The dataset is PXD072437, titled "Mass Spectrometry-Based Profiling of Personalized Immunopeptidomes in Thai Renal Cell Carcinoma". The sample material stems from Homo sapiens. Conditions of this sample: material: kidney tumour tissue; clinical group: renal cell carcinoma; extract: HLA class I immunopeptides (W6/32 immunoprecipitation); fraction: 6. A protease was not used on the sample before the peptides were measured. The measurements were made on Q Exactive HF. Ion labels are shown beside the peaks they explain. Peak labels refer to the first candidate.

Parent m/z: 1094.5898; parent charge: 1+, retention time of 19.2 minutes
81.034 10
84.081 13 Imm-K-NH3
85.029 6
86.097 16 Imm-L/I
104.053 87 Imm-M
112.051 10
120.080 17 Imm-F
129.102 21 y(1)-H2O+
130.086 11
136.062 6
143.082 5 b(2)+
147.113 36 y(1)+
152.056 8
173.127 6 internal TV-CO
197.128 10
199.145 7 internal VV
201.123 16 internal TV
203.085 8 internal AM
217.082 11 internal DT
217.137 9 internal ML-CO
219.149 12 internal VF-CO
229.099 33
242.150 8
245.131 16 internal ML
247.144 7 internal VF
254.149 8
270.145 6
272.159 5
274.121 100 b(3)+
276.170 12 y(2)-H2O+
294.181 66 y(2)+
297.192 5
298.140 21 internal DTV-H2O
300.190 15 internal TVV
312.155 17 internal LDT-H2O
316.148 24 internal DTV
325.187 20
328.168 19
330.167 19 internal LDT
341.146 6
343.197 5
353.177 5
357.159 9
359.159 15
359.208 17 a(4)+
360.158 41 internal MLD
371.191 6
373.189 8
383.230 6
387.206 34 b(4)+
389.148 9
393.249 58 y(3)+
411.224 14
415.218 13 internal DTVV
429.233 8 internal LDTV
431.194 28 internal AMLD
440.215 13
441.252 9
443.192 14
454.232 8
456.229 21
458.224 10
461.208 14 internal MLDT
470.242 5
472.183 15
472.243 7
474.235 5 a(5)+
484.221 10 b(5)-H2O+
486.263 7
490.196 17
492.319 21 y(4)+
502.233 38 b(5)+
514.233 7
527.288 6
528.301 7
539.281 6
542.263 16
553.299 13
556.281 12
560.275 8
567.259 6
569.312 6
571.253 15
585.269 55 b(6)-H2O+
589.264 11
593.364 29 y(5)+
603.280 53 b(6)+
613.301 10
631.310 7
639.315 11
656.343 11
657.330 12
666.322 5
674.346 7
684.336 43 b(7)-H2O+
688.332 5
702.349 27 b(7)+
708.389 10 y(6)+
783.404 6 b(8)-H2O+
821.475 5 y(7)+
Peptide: AAMLDTVVFK
How sure: 99%
Calculated mass: 1093.5842 Da
Intensity explained: 66%
Bonds covered: 8 of 9
Species: Homo sapiens
Neutral mass: 1093.583 Da
Residues the ladder does not order: none